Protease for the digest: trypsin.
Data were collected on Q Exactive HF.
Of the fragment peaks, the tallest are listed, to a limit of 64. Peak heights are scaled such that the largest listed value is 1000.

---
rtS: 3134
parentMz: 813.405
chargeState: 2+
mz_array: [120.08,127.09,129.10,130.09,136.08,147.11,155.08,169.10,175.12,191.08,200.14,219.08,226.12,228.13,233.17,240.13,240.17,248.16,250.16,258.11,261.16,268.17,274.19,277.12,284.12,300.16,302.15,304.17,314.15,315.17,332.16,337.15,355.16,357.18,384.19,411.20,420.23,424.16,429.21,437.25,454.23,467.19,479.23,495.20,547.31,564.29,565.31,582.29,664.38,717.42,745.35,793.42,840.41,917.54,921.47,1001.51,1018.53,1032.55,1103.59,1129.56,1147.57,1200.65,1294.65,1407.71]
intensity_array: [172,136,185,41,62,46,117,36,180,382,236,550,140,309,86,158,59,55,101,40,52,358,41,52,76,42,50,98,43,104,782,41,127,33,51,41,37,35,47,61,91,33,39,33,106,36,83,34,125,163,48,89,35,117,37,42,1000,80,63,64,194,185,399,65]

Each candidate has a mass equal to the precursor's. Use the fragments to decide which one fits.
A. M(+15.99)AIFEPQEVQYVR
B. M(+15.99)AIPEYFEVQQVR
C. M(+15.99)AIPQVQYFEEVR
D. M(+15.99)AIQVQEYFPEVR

Answer: A

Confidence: 0.99
Annotated peaks: 175.12 = y1, 274.19 = y2, 437.25 = y3, 565.31 = y4, 664.38 = y5, 793.42 = y6, 921.47 = y7, 1018.53 = y8, 1147.57 = y9, 1294.65 = y10, 1407.71 = y11, 219.08 = b2, 332.16 = b3, 479.23 = b4, 420.23 = y3-NH3, 1001.51 = y8-NH3, 1129.56 = y9-H2O, 155.08 = b2-CH4SO, 268.17 = b3-CH4SO, 314.15 = b3-H2O, 191.08 = a2, 304.17 = a3, 200.14 = internal VQ-CO, 226.12 = internal PQ, 228.13 = internal VQ, 233.17 = internal IF-CO, 258.11 = internal QE, 261.16 = internal IF, 277.12 = internal FE, 337.15 = internal EPQ-H2O, 355.16 = internal EPQ, 357.18 = internal QEV, 454.23 = internal PQEV, 582.29 = internal PQEVQ, 745.35 = internal PQEVQY, 120.08 = Imm-F, 136.08 = Imm-Y